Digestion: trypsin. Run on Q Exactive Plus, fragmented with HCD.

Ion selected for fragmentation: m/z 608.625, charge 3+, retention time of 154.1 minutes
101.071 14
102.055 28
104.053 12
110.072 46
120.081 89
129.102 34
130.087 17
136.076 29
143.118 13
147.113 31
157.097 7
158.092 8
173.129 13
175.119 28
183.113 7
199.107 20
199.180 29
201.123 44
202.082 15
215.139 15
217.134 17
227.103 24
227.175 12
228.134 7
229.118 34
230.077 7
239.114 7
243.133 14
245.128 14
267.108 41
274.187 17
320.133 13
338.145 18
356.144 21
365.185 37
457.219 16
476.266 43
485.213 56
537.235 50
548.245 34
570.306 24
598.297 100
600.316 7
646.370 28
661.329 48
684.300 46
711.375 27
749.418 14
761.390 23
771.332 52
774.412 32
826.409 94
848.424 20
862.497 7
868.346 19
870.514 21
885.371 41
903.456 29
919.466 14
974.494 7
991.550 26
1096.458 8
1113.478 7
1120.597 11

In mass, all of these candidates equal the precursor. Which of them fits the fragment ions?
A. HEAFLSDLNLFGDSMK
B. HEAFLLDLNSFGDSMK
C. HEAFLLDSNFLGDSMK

Option B: HEAFLLDLNSFGDSMK. How many b and y ions match? 9 for A, 13 for B and 11 for C.

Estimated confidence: 99%
Fragment ions: {"147.113": "y1", "365.185": "y3", "537.235": "y5", "684.300": "y6", "771.332": "y7", "885.371": "y8", "1113.478": "y10", "267.108": "b2", "338.145": "b3", "485.213": "b4", "598.297": "b5", "711.375": "b6", "826.409": "b7", "129.102": "y1-H2O", "130.087": "y1-NH3", "868.346": "y8-NH3", "1096.458": "y10-NH3", "548.245": "y10-H2O^2", "661.329": "y12-H2O^2", "320.133": "b3-H2O", "239.114": "a2", "457.219": "a4", "570.306": "a5", "199.180": "internal-LL-CO", "201.123": "internal-LD-CO", "202.082": "internal-NS", "227.175": "internal-LL", "228.134": "internal-LN", "229.118": "internal-LD", "102.055": "imm. E", "104.053": "imm. M", "110.072": "imm. H", "120.081": "imm. F"}
Probably mixed in: RFDEILEASDGIMVAR, 3+, precursor 607.98. Ions: y1 175.119, y4 476.266, y6 646.370, y7 761.390, b6 774.412, y8 848.424, b7 903.456, y9 919.466, b8 974.494